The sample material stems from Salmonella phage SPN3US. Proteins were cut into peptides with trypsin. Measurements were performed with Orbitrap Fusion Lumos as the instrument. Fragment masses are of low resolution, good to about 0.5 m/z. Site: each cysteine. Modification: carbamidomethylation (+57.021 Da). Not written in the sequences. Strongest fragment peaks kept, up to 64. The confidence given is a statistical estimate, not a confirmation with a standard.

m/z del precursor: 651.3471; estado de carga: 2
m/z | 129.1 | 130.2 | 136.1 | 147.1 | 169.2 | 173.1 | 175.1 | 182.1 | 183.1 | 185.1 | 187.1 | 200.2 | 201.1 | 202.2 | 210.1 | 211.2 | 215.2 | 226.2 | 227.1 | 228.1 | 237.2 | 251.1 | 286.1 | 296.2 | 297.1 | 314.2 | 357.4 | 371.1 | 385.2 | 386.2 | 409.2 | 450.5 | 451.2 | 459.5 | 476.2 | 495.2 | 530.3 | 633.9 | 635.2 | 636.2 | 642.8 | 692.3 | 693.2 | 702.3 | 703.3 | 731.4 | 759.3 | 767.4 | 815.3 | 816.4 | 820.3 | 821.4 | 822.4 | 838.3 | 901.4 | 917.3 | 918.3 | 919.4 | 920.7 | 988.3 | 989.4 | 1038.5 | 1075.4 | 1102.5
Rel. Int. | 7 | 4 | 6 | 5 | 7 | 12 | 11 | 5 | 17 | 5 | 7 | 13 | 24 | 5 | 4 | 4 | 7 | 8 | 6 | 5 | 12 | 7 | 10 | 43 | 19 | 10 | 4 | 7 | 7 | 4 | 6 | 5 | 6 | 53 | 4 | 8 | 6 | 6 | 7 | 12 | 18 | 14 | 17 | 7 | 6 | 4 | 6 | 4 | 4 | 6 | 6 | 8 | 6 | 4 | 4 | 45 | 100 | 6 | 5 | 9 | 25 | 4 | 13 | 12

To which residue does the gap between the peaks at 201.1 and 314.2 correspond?
The residue mass of leucine or isoleucine (L/I) is 113.1, which matches the gap of 113.1.

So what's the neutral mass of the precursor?
1300.680 Da; that is (m/z − 1.00728) times 2.

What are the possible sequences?
VTIAPQGPEFSR
Confidence: 99%

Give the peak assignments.
y8²⁺ at 459.5; y8 at 917.3; b3-H2O at 296.2; b2 at 201.1; b2-H2O at 183.1; y6 at 692.3; a2 at 173.1; y1 at 175.1; b3 at 314.2; a3 at 286.1; y9 at 988.3; y9²⁺ at 495.2; b4 at 385.2; y5 at 635.2; y7 at 820.3; y3 at 409.2